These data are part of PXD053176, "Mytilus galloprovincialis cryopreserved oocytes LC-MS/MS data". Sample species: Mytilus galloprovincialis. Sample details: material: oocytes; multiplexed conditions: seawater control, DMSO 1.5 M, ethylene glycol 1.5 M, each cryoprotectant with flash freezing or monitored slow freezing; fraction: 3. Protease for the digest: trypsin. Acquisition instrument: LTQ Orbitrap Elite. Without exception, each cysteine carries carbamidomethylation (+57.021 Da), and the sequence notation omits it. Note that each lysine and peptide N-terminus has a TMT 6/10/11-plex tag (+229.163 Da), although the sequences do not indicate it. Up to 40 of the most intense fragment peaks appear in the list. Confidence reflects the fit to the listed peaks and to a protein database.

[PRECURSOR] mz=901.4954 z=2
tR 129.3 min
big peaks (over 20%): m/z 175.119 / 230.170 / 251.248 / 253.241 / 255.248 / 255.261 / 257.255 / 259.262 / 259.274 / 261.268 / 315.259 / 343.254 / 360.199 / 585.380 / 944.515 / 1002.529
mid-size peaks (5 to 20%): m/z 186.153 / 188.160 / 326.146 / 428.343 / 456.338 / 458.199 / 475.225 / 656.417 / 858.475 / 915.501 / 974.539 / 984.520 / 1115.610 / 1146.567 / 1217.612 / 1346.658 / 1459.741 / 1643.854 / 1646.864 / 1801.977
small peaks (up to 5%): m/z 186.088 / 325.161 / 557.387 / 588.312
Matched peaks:
| m/z | ion |
|---|---|
| 175.119 | y1 |
| 360.199 | y3 |
| 475.225 | y4 |
| 588.312 | y5 |
| 944.515 | y9 |
| 1146.567 | y11 |
| 1217.612 | y12 |
| 1346.658 | y13 |
| 1459.741 | y14 |
| 343.254 | b1 |
| 456.338 | b2 |
| 585.380 | b3 |
| 656.417 | b4 |
| 858.475 | b6 |
| 915.501 | b7 |
| 1002.529 | b8 |
| 1115.610 | b9 |
| 458.199 | y4-17 |
| 984.520 | b8-18 |
| 315.259 | a1 |
| 428.343 | a2 |
| 557.387 | a3 |
| 974.539 | a8 |
| 1801.977 | p |
| 186.088 | int. GQ |
| 230.170 | tag ion |
Call: LIEASDGSIVIDGQR (99%)
Theoretical neutral mass: 1800.9784 Da
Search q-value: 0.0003
Protein: ABC-type glutathione-S-conjugate transporter (MGAL_10B069087, A0A8B6BQI9)
Residues: 1369-1383
Neutral mass: 1800.976 Da
Residues whose order the peaks leave open: S5-D6, G13-Q14